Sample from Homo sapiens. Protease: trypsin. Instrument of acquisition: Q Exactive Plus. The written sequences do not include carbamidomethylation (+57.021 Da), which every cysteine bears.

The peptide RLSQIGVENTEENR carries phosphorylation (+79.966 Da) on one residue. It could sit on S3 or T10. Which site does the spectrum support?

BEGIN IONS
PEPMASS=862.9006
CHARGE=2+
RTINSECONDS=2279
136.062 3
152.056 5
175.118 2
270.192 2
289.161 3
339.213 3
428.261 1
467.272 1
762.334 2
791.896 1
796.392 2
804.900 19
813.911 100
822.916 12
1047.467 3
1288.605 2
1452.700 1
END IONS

Compatible with y6 at 762.334, y9 at 1047.467 and y11 at 1288.605: S3. Not compatible: T10. Answer: S3 (RLS(ph)QIGVENTEENR).

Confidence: very strong
Peak identities: 813.91 -> precursor-H3PO4^2, 289.16 -> y2, 339.21 -> b3-H3PO4, 1047.47 -> y9, 1288.61 -> y11, 175.12 -> y1, 762.33 -> y6, 270.19 -> b2, 467.27 -> b4-H3PO4, 1452.70 -> b13-H3PO4